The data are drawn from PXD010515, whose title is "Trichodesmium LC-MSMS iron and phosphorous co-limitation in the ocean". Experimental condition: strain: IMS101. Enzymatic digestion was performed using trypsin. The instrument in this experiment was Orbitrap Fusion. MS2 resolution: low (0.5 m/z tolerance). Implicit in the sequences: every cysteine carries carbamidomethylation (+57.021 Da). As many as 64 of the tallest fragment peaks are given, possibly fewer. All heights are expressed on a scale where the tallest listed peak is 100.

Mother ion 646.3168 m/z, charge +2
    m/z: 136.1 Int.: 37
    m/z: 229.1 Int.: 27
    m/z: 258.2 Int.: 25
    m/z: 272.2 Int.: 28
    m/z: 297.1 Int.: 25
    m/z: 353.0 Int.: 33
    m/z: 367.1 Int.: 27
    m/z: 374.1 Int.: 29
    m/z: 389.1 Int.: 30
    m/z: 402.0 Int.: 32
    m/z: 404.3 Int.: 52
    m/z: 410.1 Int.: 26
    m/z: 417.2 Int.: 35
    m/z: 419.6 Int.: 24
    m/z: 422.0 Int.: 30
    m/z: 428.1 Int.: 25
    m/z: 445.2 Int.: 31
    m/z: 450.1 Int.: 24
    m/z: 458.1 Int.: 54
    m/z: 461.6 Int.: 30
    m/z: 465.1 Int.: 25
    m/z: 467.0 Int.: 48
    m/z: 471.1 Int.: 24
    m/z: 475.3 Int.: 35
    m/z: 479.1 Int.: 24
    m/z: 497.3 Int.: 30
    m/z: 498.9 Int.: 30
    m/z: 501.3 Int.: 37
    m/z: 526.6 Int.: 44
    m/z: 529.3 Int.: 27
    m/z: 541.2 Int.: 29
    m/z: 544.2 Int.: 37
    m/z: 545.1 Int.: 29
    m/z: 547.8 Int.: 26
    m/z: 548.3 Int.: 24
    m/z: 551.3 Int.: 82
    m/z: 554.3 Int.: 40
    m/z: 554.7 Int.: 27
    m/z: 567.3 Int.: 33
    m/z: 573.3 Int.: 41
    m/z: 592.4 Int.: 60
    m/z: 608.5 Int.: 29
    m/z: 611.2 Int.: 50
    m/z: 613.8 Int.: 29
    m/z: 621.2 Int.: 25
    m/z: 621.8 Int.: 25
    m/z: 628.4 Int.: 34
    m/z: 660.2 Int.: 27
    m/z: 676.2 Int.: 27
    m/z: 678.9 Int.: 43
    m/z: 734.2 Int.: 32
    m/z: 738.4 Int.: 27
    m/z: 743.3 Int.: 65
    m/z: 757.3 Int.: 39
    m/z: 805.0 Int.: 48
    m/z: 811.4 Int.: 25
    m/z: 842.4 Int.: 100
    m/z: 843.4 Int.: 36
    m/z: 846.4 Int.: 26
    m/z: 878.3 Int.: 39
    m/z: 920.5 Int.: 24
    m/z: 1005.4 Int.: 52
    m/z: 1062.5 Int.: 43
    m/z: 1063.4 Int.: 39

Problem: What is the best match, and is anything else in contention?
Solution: GTAGYVDEAGVPR
Reliability: 0.99

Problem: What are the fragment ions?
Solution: 842.4: y8, 743.3: y7, 1005.4: y9, 1062.5: y10, 136.1: immonium Y, 843.4: y8 isotope, 628.4: y6, 567.3: y11^2+, 272.2: y2, 846.4: b9-H2O, 410.1: y4-H2O, 428.1: y4, 450.1: b5

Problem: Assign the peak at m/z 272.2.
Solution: m/z 272.2 = y2; the last 2 residues (PR), charge 1+.